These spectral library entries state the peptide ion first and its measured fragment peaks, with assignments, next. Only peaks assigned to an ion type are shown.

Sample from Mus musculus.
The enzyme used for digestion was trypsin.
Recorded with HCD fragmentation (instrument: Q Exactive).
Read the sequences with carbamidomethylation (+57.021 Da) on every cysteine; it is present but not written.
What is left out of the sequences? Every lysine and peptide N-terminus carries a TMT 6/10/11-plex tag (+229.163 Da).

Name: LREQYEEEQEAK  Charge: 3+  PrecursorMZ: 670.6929
(230.1705 100%) "whole tag"
(447.3136 84%) "y2"
(376.2761 80%) "y1"
(576.3564 40%) "y3"
(136.0759 40%) "Imm-Y"
(524.7856 36%) "b6++"
(589.3072 35%) "b7++"
(653.8284 31%) "b8++"
(739.4312 29%) "b4-NH3"
(687.3880 22%) "y4-NH3"
(102.0556 22%) "Imm-E"
(704.4141 19%) "y4"
(241.0822 17%) "int. EE-H2O"
(718.3585 15%) "b9++ iso1"
(611.3716 15%) "b3-NH3"
(717.8582 13%) "b9++"
(665.0177 13%) "parent-NH3+++"
(902.4934 12%) "b5-NH3"
(558.3461 11%) "y3-H2O"
(1048.5641 11%) "b6"
(378.7317 11%) "b4++"
(460.2650 9%) "b5++"
(101.0715 9%) "Imm-Q"
(1306.6517 9%) "b8"
(782.3780 9%) "b10++"
(250.1818 9%) "b2++"
(664.6861 9%) "parent-H2O+++"
(962.5023 9%) "y6"
(628.3971 9%) "b3"
(1031.5427 9%) "b6-NH3"
(314.7029 9%) "b3++"
(482.3303 8%) "b2-NH3"
(833.4590 8%) "y5"
(343.2540 8%) "b1"
(259.0928 8%) "int. EE"
(1177.6029 7%) "b7"
(293.1136 7%) "int. YE"
Assignment confidence: 99%

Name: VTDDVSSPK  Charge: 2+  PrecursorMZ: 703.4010
(230.1703 100%) "whole tag"
(473.3290 53%) "y2"
(660.3403 37%) "b4"
(376.2759 24%) "y1"
(545.3136 24%) "b3"
(329.2388 24%) "b1"
(301.2435 17%) "a1"
(746.4612 13%) "y5"
(647.3922 11%) "y4"
(861.4902 10%) "y6"
(560.3611 9%) "y3"
(759.4081 8%) "b5"
(846.4415 6%) "b6"
(933.4748 6%) "b7"
(1077.5627 5%) "y8"
(430.2870 5%) "b2"
(915.4602 5%) "b7-H2O"
(694.8940 4%) "parent-NH3++"
(828.4326 4%) "b6-H2O"
(905.4814 3%) "a7"
(694.3950 3%) "parent-H2O++"
(976.5135 3%) "y7"
(332.1091 2%) "int. TDD"
Assignment confidence: 99%

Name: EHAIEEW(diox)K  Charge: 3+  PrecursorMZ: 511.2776
(496.2718 100%) "b2"
(248.6395 78%) "b2++"
(567.3091 67%) "b3"
(230.1703 57%) "whole tag"
(359.2127 49%) "b1"
(376.2756 45%) "y1"
(110.0717 29%) "Imm-H"
(284.1580 28%) "b3++"
(594.3452 18%) "y2"
(468.2770 17%) "a2"
(723.3873 16%) "y3"
(852.4297 15%) "y4"
(539.3140 15%) "a3"
(577.3181 13%) "y2-NH3"
(331.2179 13%) "a1"
(834.4194 9%) "y4-H2O"
(102.0554 6%) "Imm-E"
(215.1388 5%) "int. IE-CO"
(705.3773 5%) "y3-H2O"
(680.3937 4%) "b4"
(405.2216 4%) "b5++"
(243.1342 3%) "int. IE"
(340.6995 3%) "b4++"
Assignment confidence: 90%